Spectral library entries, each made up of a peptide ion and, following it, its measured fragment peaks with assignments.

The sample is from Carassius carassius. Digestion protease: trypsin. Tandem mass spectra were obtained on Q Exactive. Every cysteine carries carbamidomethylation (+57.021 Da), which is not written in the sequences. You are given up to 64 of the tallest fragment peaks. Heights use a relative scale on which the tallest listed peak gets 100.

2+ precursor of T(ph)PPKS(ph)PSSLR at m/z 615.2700
m/z=153.102, I=7 / m/z=155.082, I=1
m/z=159.076, I=2 / m/z=162.623, I=1
m/z=175.119, I=5 = y1 / m/z=181.097, I=5 = b2-H3PO4
m/z=187.071, I=1 / m/z=226.118, I=2
m/z=226.154, I=2 / m/z=232.144, I=1
m/z=234.124, I=2 / m/z=240.135, I=1
m/z=278.150, I=17 = b3-H3PO4 / m/z=288.202, I=1 = y2
m/z=375.237, I=2 = y3 / m/z=406.242, I=5 = b4-H3PO4
m/z=415.233, I=1 / m/z=418.851, I=2
m/z=420.821, I=1 / m/z=438.273, I=1
m/z=440.257, I=1 / m/z=457.254, I=2
m/z=475.771, I=4 = y9-H3PO4++ / m/z=476.232, I=2 = y8++
m/z=479.140, I=1 / m/z=489.245, I=3
m/z=494.781, I=5 / m/z=503.792, I=1
m/z=508.783, I=3 / m/z=541.313, I=2 = y5-H2O
m/z=543.295, I=1 / m/z=544.763, I=2
m/z=557.772, I=2 / m/z=559.320, I=40 = y5
m/z=601.311, I=2 / m/z=628.342, I=13 = y6-H3PO4
m/z=637.289, I=2 / m/z=647.676, I=2
m/z=650.465, I=5 / m/z=705.850, I=2
m/z=712.361, I=3 / m/z=720.041, I=1
m/z=726.312, I=2 = y6 / m/z=727.330, I=2
m/z=747.425, I=2 / m/z=756.439, I=17 = y7-H3PO4
m/z=782.453, I=2 / m/z=853.487, I=9 = y8-H3PO4
m/z=854.418, I=2 = y7 / m/z=879.501, I=3
m/z=934.461, I=2 / m/z=949.531, I=13
m/z=951.474, I=10 = y8 / m/z=988.511, I=2
m/z=1015.555, I=11 / m/z=1033.577, I=86
m/z=1048.522, I=33 = y9 / m/z=1051.587, I=16
m/z=1060.514, I=5 / m/z=1086.534, I=14
m/z=1113.548, I=15 / m/z=1131.554, I=100
Match confidence: 99%

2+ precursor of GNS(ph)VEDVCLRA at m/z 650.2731
m/z=155.044, I=1 = b2-NH3 / m/z=162.533, I=2
m/z=169.097, I=3 / m/z=169.133, I=1
m/z=171.112, I=2 / m/z=172.072, I=5 = b2
m/z=175.119, I=2 / m/z=181.062, I=2
m/z=184.072, I=1 / m/z=199.071, I=2
m/z=201.123, I=5 / m/z=204.134, I=2
m/z=218.150, I=1 / m/z=224.066, I=8
m/z=234.142, I=1 / m/z=241.093, I=21 = b3-H3PO4
m/z=245.077, I=2 = int. ED / m/z=246.155, I=7 = y2
m/z=246.495, I=1 / m/z=258.147, I=1
m/z=275.748, I=1 / m/z=291.293, I=1
m/z=295.139, I=12 / m/z=297.159, I=1
m/z=298.138, I=2 / m/z=312.164, I=3
m/z=321.154, I=3 / m/z=323.135, I=6
m/z=340.161, I=10 = b4-H3PO4 / m/z=359.239, I=7 = y3
m/z=389.011, I=2 / m/z=413.161, I=2
m/z=413.209, I=2 / m/z=418.709, I=4
m/z=430.228, I=7 / m/z=438.212, I=2
m/z=450.719, I=2 / m/z=469.202, I=3 = b5-H3PO4
m/z=480.768, I=12 / m/z=512.228, I=2
m/z=515.754, I=6 = y9-H3PO4++ / m/z=519.270, I=39 = y4
m/z=529.752, I=22 / m/z=546.907, I=3
m/z=564.817, I=2 / m/z=567.200, I=3
m/z=601.788, I=1 / m/z=618.339, I=28 = y5
m/z=631.282, I=3 / m/z=640.377, I=10
m/z=643.293, I=7 / m/z=672.351, I=4
m/z=733.364, I=55 = y6 / m/z=773.359, I=3
m/z=817.389, I=10 / m/z=818.381, I=3
m/z=844.392, I=8 = y7-H2O / m/z=862.406, I=100 = y7
m/z=868.474, I=18 / m/z=961.476, I=19 = y8
m/z=962.459, I=4 / m/z=1030.500, I=10 = y9-H3PO4
m/z=1058.488, I=5 / m/z=1200.559, I=7
Match confidence: 99%

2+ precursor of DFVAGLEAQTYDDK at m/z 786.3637
m/z=162.560, I=7 / m/z=162.574, I=2
m/z=169.097, I=3 / m/z=171.112, I=3 = int. VA
m/z=235.107, I=49 = a2 / m/z=240.339, I=3
m/z=262.139, I=7 = y2 / m/z=263.102, I=74 = b2
m/z=311.138, I=4 / m/z=330.902, I=4
m/z=346.178, I=4 / m/z=348.070, I=76
m/z=359.132, I=5 / m/z=362.172, I=36 = b3
m/z=377.166, I=8 = y3 / m/z=418.791, I=8
m/z=439.101, I=52 / m/z=456.572, I=5
m/z=490.226, I=8 = b5 / m/z=540.229, I=6 = y4
m/z=546.983, I=8 / m/z=641.274, I=21 = y5
m/z=650.270, I=21 / m/z=752.300, I=6 = y6-NH3
m/z=840.371, I=48 = y7 / m/z=846.819, I=8
m/z=878.758, I=7 / m/z=949.439, I=7
m/z=951.402, I=18 = y8-H2O / m/z=969.407, I=50 = y8
m/z=1082.511, I=10 = y9 / m/z=1139.523, I=100 = y10
m/z=1210.559, I=72 = y11 / m/z=1211.545, I=12
m/z=1522.389, I=8
Match confidence: 99%